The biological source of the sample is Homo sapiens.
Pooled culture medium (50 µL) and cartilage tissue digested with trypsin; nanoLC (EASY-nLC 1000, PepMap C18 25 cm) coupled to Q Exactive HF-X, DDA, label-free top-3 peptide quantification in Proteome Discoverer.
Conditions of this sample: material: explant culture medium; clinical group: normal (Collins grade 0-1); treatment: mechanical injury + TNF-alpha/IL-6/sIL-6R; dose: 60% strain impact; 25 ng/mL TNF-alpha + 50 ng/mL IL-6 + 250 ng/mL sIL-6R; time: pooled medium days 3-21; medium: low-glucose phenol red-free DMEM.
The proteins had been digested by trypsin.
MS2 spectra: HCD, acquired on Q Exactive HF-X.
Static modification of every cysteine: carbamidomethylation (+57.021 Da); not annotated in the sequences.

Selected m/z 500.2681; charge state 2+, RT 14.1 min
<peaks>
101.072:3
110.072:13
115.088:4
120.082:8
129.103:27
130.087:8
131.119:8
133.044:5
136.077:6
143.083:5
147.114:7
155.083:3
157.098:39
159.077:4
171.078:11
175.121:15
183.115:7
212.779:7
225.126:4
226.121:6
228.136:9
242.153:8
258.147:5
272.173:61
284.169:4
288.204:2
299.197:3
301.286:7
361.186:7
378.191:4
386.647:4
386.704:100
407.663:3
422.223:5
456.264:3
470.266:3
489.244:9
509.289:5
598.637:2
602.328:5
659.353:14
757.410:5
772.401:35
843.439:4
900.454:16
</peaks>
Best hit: VGAP(ox)GLQGER, strong, 90%
Molecular formula: C41H70N14O15 | Calculated mass: 998.5145 Da | Mass error: +7.1 ppm | Explained intensity: 62% | From protein: Collagen alpha-1(XXII) chain (COL22A1, Q8NFW1) | Location: 583-592 | Organism: Homo sapiens | Observed mass: 998.522 Da
Explained peaks: 175.121 y1+; 361.186 y3+; 489.244 y4+; 602.328 y5+; 659.353 y6+; 772.401 y7+; 386.704 y7++; 843.439 y8+; 422.223 y8++; 900.454 y9+; 157.098 b2+; 228.136 b3+; 378.191 y7-NH3++; 129.103 a2+; 143.083 internal P(ox)G-CO; 171.078 internal P(ox)G; 242.153 internal LQ; 101.072 imm Q